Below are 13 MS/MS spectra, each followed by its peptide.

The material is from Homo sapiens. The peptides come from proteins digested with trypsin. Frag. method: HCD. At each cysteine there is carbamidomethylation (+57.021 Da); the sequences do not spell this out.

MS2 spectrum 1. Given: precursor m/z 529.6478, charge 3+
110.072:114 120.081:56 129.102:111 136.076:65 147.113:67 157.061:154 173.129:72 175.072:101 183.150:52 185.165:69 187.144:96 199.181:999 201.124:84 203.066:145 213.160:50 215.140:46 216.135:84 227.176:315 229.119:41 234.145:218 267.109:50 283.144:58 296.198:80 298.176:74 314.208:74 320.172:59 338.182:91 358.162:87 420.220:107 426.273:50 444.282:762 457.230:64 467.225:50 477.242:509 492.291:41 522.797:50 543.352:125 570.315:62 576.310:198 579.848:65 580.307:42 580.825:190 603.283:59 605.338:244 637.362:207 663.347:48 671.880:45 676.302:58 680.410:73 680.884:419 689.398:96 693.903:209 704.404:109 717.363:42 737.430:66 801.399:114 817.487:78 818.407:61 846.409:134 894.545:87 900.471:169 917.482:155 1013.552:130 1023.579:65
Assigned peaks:
immonium H 110.072
y1-H2O 129.102
y1 147.113
internal-LS-CO 173.129
internal-TL-CO 187.144
a2 199.181
internal-LS 201.124
internal-TL 215.140
y2-H2O 216.135
b2 227.176
y2 234.145
internal-HE 267.109
b3-H2O 296.198
internal-PIS 298.176
b3 314.208
internal-SIH-H2O 320.172
internal-SIH 338.182
y4-H2O 426.273
y4 444.282
internal-SIHE 467.225
b9^2 522.797
y5 543.352
y10^2 580.825
y11^2 637.362
y12-H2O^2 671.880
y6 680.410
y12^2 680.884
y13^2 737.430
y8 894.545
y9 1023.579
Peptide call: LLSIHETLHVPISK
Confidence in the match: 99%
Runners-up: none
Mods: none
Monoisotopic mass: 1585.9192 Da
Source protein: P3 protein (SLC10A3, P09131)
Protein positions: 309-322
Species: Homo sapiens

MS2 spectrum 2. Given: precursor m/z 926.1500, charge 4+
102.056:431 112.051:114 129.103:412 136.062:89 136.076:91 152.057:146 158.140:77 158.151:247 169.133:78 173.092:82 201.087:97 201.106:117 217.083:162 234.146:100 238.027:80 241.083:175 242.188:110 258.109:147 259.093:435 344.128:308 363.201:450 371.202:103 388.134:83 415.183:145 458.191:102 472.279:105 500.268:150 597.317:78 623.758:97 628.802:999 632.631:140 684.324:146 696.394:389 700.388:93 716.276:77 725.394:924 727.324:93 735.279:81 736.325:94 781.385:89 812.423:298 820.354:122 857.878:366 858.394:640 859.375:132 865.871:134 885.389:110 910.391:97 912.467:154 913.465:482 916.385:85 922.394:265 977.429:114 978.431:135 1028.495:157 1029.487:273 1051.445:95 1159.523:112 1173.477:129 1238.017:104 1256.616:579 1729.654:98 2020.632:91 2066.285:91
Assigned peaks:
immonium E 102.056
y1-H2O 129.103
internal-EA-CO 173.092
internal-EA 201.087
internal-SE 217.083
y2 234.146
internal-EE-H2O 241.083
b2 242.188
internal-EE 259.093
internal-PMD 344.128
y7^2 363.201
y3 371.202
internal-EEQ(+0.98) 388.134
a4 472.279
b4 500.268
b5 597.317
y12^2 628.802
y13-H2O^2 684.324
b6 696.394
y7 725.394
b13-H2O^2 727.324
b13^2 736.325
y8 812.423
y16^2 857.878
b8 912.467
y9 913.465
y17^2 922.394
y18-NH3^2 978.431
y10 1028.495
y19^2 1051.445
y11 1159.523
y21^2 1173.477
y22^2 1238.017
y12 1256.616
Peptide call: IKEEPVSEEGEEDEEQ(+0.98)EAEEEPMDTSPSGLHSK
Confidence in the match: 98%
Runners-up: none
Mods: deamidation on Q16
Monoisotopic mass: 3700.5582 Da
Source protein: DNA-directed RNA polymerase III subunit RPC5 (POLR3E, Q9NVU0)
Protein positions: 497-529
Species: Homo sapiens

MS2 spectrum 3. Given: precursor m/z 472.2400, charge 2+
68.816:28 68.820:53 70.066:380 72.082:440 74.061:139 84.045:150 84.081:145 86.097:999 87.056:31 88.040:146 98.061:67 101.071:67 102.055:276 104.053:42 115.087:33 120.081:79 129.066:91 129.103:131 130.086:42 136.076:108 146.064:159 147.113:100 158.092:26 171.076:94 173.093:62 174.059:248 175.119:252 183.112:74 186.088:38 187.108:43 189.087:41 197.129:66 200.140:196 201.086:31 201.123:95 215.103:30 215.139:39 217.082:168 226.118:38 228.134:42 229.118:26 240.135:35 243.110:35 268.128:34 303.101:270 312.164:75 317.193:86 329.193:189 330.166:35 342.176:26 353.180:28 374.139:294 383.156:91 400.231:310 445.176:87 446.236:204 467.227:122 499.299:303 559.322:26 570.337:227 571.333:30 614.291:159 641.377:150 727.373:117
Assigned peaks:
immonium P 70.066
immonium V 72.082
immonium E-H2O 84.045
immonium E 102.055
immonium M 104.053
a1 146.064
y1-NH3 158.092
internal-EA-CO 173.093
b1 174.059
y1 175.119
internal-EA 201.086
internal-APG 226.118
b2 303.101
y3-NH3 312.164
y3 329.193
b3 374.139
y4 400.231
b4 445.176
y5 499.299
y6 570.337
y7 641.377
Peptide call: (+42.01)-MEAAVAPGR
Confidence in the match: 90%
Runners-up: none
Mods: acetylation on the N-terminus
Monoisotopic mass: 942.4593 Da
Source protein: Selenocysteine lyase (SCLY, Q96I15)
Protein positions: 1-9
Species: Homo sapiens

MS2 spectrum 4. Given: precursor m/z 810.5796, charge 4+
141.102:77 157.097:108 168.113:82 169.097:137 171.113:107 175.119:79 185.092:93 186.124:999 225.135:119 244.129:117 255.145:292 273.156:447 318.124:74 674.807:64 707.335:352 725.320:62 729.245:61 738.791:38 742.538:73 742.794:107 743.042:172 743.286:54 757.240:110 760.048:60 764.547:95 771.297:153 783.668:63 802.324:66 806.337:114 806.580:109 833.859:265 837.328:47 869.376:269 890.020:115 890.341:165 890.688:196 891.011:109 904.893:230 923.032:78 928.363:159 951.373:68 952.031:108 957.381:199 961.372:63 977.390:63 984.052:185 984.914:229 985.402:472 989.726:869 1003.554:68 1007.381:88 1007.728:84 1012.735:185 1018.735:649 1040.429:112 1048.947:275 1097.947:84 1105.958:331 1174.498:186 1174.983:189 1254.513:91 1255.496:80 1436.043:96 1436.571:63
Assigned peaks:
internal-SP-CO 157.097
b2-H2O 168.113
b2-NH3 169.097
y1 175.119
internal-SP 185.092
b2 186.124
b3-H2O 255.145
b3 273.156
y2-NH3 318.124
y11^2 674.807
y5 707.335
internal-PSDCCH 757.240
precursor-NH3^4 806.337
precursor-NH3^4 M+1 806.580
y14^2 833.859
y15^2 869.376
y22^3 890.020
y16^2 904.893
y23^3 928.363
y24^3 957.381
y17^2 984.914
y25^3 989.726
y26^3 1018.735
y18-NH3^2 1040.429
y18^2 1048.947
y19^2 1105.958
y20^2 1174.498
y21^2 1254.513
Peptide call: GKSPSDCCHNQCAAGCTGPRESDCLVCR
Confidence in the match: 99%
Runners-up: none
Mods: only the fixed ones
Monoisotopic mass: 3238.2889 Da
Source protein: Epidermal growth factor receptor (EGFR, P00533)
Protein positions: 225-252
Species: Homo sapiens

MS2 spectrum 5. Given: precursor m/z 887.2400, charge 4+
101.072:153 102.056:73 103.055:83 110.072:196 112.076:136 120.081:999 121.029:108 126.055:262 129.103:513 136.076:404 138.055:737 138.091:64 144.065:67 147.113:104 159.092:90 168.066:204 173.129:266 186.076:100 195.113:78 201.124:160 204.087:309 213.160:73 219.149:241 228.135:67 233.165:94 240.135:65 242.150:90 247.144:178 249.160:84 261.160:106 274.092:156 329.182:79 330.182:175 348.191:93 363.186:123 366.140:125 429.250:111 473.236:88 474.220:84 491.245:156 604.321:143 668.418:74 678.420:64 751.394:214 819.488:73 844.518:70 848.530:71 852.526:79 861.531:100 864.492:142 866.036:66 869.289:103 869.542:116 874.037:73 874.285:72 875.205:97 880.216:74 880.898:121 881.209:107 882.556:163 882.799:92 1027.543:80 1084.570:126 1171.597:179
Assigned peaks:
immonium Q 101.072
immonium E 102.056
immonium F 120.081
y1-H2O 129.103
immonium Y 136.076
y1 147.113
a2 219.149
b2 247.144
internal-TVQ 329.182
b3-H2O 330.182
b3 348.191
y3 363.186
b4-H2O 429.250
y4-H2O 473.236
y4-NH3 474.220
y4 491.245
y5 604.321
y6 751.394
y7 864.492
y8 1027.543
y9 1084.570
y10 1171.597
Peptide call: FVTVQATFGTQVVEKVVLVSLQSGYLFIQTDK as its M+1 isotope
Confidence in the match: 90%
Runners-up: none
Mods: none
Monoisotopic mass: 3543.9229 Da
Source protein: Complement C3 (C3, P01024)
Protein positions: 105-136
Species: Homo sapiens

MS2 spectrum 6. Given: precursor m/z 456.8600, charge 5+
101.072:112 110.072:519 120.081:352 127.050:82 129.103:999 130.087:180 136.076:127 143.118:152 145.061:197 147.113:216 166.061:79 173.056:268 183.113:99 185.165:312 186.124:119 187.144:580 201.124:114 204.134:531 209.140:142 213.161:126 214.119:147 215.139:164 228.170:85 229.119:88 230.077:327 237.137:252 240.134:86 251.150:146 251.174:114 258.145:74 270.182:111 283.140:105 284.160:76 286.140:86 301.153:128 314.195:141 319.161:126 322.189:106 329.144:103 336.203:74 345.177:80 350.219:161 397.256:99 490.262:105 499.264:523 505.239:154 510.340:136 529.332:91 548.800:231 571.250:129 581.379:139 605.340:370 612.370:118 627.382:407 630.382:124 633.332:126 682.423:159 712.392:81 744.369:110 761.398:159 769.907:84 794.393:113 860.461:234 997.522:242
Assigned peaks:
immonium Q 101.072
immonium H 110.072
y1-H2O 129.103
y1-NH3 130.087
y1 147.113
y2-H2O 186.124
y2 204.134
internal-GGV 214.119
b2 228.170
internal-DGG 230.077
internal-GVL 270.182
internal-LDG 286.140
y3-H2O 301.153
y3 319.161
internal-DGGV 329.144
internal-VHV 336.203
internal-LVH 350.219
y8-H2O^2 490.262
y8^2 499.264
y4 505.239
b5 529.332
y9^2 548.800
y10^2 605.340
b6-H2O 612.370
b6 630.382
y5 633.332
y6-NH3 744.369
y6 761.398
y7 860.461
y8 997.522
Peptide call: VKSTITLDGGVLVHVQKWDGK
Confidence in the match: 99%
Runners-up: none
Mods: none
Monoisotopic mass: 2279.2638 Da
Source protein: Fatty acid-binding protein, adipocyte (FABP4, P15090)
Protein positions: 81-101
Species: Homo sapiens

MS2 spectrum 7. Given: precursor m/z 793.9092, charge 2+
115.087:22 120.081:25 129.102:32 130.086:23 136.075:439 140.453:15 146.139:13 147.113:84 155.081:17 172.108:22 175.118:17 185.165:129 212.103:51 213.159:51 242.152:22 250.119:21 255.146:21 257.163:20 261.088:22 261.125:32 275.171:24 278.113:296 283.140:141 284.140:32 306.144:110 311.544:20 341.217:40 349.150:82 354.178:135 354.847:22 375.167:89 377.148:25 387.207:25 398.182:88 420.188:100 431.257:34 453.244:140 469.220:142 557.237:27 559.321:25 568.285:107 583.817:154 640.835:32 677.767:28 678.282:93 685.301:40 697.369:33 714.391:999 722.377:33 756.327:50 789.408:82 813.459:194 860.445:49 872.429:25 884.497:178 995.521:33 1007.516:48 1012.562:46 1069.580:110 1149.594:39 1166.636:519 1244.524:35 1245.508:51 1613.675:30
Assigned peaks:
a2 115.087
y1-H2O 129.102
y1-NH3 130.086
immonium Y 136.075
y1 147.113
internal-PG 155.081
internal-NP 212.103
internal-YN-CO 250.119
internal-YN 278.113
internal-PGQ 283.140
internal-PW 284.140
b3 306.144
internal-AYN 349.150
internal-PGQA 354.178
internal-YNP 375.167
internal-PWN 398.182
b4 420.188
y4 431.257
internal-PGQAV 453.244
internal-PWNA 469.220
b6-NH3 557.237
internal-PWNAV 568.285
y11^2 583.817
y12^2 640.835
b7-NH3 685.301
y6-NH3 697.369
y6 714.391
y13^2 722.377
b8-NH3 756.327
y7 813.459
b9 872.429
y8 884.497
y9-NH3 995.521
y9 1012.562
y10 1069.580
y11-NH3 1149.594
y11 1166.636
Peptide call: AAYNPGQAVPWNAVK as its M+1 isotope
Confidence in the match: 90%
Runners-up: none
Mods: none
Monoisotopic mass: 1584.8049 Da
Source protein: Cell cycle and apoptosis regulator protein 2 (CCAR2, Q8N163)
Protein positions: 98-112
Species: Homo sapiens

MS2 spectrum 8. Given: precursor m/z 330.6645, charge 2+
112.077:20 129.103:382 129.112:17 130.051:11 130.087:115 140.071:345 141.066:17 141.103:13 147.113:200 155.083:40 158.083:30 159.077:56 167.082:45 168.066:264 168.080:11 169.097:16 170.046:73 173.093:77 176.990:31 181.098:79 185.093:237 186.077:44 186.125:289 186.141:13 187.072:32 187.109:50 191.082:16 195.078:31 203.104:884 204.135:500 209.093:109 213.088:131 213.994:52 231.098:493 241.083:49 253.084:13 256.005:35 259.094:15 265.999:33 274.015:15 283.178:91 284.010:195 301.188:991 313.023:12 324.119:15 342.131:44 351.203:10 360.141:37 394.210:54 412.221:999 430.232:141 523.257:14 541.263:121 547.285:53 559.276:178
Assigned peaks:
y1-H2O 129.103
y1-NH3 130.087
y1 147.113
internal-PG 155.083
y2-H2O 186.125
y2-NH3 187.109
a2 203.104
y2 204.135
b2-H2O 213.088
b2 231.098
internal-EE-H2O 241.083
internal-EE 259.094
y3-H2O 283.178
y3 301.188
b3-H2O 342.131
b3 360.141
y4-H2O 412.221
y4 430.232
y5-H2O 541.263
y5 559.276
Peptide call: TEEPGK
Confidence in the match: 99%
Runners-up: none
Mods: none
Monoisotopic mass: 659.3126 Da

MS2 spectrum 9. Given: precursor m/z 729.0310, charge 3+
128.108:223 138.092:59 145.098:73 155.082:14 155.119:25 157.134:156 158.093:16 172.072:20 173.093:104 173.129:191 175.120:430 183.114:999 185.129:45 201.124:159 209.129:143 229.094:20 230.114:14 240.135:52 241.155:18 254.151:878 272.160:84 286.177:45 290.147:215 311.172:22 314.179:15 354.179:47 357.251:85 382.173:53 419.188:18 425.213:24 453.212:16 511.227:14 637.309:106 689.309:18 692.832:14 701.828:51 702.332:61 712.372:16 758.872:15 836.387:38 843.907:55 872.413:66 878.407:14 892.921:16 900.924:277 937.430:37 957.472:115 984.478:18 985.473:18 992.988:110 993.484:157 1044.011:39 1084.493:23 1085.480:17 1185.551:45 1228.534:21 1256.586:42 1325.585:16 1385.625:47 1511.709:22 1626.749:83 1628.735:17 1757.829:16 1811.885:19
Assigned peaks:
internal-TA-CO 145.098
internal-TA-H2O 155.082
internal-AL-CO 157.134
y1-NH3 158.093
internal-GN 172.072
internal-TA 173.093
a2 173.129
y1 175.120
b2-H2O 183.114
internal-AL 185.129
b2 201.124
internal-GGN 229.094
b3-H2O 254.151
b3 272.160
internal-TAL 286.177
y2 290.147
y3 419.188
y10^2 637.309
y5-NH3 689.309
y11^2 701.828
y11^2 M+1 702.332
y14^2 843.907
y15^2 872.413
y16^2 900.924
y7-NH3 937.430
y17^2 957.472
y18-NH3^2 984.478
y18^2 992.988
y18^2 M+1 993.484
y8-NH3 1084.493
y9-NH3 1185.551
y10-NH3 1256.586
y11-NH3 1385.625
Peptide call: VTALGGGNLEATFTFMREDR
Confidence in the match: 99%
Runners-up: none
Mods: none
Monoisotopic mass: 2184.0634 Da
Source protein: Odorant-binding protein 2a (OBP2A, Q9NY56)
Protein positions: 54-73
Species: Homo sapiens

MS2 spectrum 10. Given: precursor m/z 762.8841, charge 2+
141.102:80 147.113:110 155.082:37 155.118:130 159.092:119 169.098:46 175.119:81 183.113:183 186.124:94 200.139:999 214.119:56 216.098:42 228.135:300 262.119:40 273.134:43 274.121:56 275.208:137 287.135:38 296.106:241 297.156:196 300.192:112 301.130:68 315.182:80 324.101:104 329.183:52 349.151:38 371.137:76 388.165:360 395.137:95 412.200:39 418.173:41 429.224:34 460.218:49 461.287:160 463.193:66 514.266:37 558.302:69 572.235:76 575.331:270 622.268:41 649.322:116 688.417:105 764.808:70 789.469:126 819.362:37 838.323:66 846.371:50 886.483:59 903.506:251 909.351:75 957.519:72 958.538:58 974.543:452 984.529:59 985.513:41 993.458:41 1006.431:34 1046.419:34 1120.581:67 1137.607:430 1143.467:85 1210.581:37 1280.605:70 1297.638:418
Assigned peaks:
y1 147.113
immonium W 159.092
a2 200.139
internal-NT 216.098
b2 228.135
internal-NW-CO 273.134
internal-LC 274.121
y2 275.208
internal-ANT 287.135
internal-CY-CO 296.106
internal-NW 301.130
internal-WK 315.182
internal-CY 324.101
internal-NTI 329.183
internal-YAN 349.151
b3-NH3 371.137
b3 388.165
internal-CYA 395.137
internal-NWK 429.224
y3 461.287
y4-NH3 558.302
y4 575.331
b5 622.268
y10^2 649.322
y5 688.417
y6 789.469
y7-NH3 886.483
y7 903.506
y8-NH3 957.519
y8 974.543
y9-NH3 1120.581
y9 1137.607
y10-NH3 1280.605
y10 1297.638
Peptide call: NLCYANTINWKK
Confidence in the match: 99%
Runners-up: none
Mods: only the fixed ones
Monoisotopic mass: 1523.7555 Da
Source protein: Epidermal growth factor receptor (EGFR, P00533)
Protein positions: 468-479
Species: Homo sapiens

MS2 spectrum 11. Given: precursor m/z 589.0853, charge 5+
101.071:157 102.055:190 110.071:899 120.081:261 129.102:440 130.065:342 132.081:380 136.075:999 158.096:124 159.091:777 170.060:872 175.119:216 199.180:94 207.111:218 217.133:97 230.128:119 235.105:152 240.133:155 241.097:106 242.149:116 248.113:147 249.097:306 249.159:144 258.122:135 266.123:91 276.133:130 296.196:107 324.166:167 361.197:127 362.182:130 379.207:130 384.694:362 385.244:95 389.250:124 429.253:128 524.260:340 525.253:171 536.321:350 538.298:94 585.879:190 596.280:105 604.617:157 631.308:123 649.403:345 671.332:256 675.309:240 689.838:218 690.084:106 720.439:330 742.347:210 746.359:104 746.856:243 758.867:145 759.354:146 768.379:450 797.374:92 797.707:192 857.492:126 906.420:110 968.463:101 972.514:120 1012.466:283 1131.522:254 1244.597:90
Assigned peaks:
immonium Q 101.071
immonium E 102.055
immonium H 110.071
immonium F 120.081
immonium Y 136.075
y1-NH3 158.096
immonium W 159.091
y1 175.119
a2 230.128
internal-LQ 242.149
b2 258.122
y3 389.250
y7^2 429.253
y4 536.321
y15^3 604.617
y5 649.403
y17^3 675.309
y6 720.439
y12^2 758.867
y7 857.492
y15^2 906.420
y8 972.514
y17^2 1012.466
y19-H2O^2 1131.522
Peptide call: WAYLQQKPDTGHDEYHDHAIFLTR
Confidence in the match: 90%
Runners-up: none
Mods: none
Monoisotopic mass: 2940.3943 Da
Source protein: A disintegrin and metalloproteinase with thrombospondin motifs 2 (ADAMTS2, O95450)
Protein positions: 345-368
Species: Homo sapiens

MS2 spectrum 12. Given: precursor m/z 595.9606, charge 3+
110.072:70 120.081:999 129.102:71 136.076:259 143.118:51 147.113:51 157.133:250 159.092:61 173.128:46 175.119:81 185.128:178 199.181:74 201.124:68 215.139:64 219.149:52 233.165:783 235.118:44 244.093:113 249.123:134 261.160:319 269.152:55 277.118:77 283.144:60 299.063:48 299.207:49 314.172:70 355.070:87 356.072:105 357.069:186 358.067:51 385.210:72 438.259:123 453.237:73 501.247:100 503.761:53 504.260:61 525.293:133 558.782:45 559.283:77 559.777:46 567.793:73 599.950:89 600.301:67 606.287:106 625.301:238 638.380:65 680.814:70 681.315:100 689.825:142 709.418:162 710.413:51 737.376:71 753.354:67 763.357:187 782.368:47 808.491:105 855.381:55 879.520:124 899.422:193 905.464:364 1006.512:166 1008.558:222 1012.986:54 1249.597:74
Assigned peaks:
immonium H 110.072
immonium F 120.081
immonium Y 136.076
y1 175.119
a2 233.165
internal-N(+0.98)Q 244.093
internal-FE-CO 249.123
b2 261.160
internal-FE 277.118
y7^2 453.237
y3 501.247
y8^2 503.761
y8^2 M+1 504.260
y9-H2O^2 558.782
y9-NH3^2 559.283
y9^2 567.793
y10^2 625.301
y11-H2O^2 680.814
y11-NH3^2 681.315
y11^2 689.825
y5 737.376
y12^2 763.357
y7 905.464
y8 1006.512
y10 1249.597
Peptide call: FLFEN(+0.98)QTPAHVYYR
Confidence in the match: 85%
Runners-up: FLFENQ(+0.98)TPAHVYYR (10%)
Localization is not certain.
Mods: deamidation on N5
Monoisotopic mass: 1784.8522 Da
Source protein: U2 snRNP-associated SURP motif-containing protein (U2SURP, O15042)
Protein positions: 461-474
Species: Homo sapiens

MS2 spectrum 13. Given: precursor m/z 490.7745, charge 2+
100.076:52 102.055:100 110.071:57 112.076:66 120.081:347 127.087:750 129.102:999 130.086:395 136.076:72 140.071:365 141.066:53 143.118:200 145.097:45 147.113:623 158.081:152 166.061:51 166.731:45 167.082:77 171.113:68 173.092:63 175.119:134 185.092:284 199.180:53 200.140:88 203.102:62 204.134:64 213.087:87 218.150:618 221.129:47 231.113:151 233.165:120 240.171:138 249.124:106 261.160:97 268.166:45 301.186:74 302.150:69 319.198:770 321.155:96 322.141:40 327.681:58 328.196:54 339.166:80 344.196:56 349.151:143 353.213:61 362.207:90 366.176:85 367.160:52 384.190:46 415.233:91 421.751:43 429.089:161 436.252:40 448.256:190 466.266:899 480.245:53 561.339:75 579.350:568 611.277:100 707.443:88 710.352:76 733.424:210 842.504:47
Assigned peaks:
immonium E 102.055
immonium F 120.081
y1-H2O 129.102
y1-NH3 130.086
internal-TA-CO 145.097
y1 147.113
internal-TA 173.092
y2-H2O 200.140
y2 218.150
internal-FT-CO 221.129
internal-FT-H2O 231.113
internal-LF-CO 233.165
internal-FT 249.124
internal-LF 261.160
y3-H2O 301.186
y3 319.198
internal-LFT-H2O 344.196
internal-LFT 362.207
b3-H2O 384.190
y4-H2O 448.256
y4 466.266
y5-H2O 561.339
y5 579.350
y6 707.443
Peptide call: (+43.01)-ETKLFTAK
Confidence in the match: 98%
Runners-up: none
Mods: carbamylation on the N-terminus
Monoisotopic mass: 979.5338 Da
Source protein: Receptor-type tyrosine-protein phosphatase C (PTPRC, P08575)
Protein positions: 244-251
Species: Homo sapiens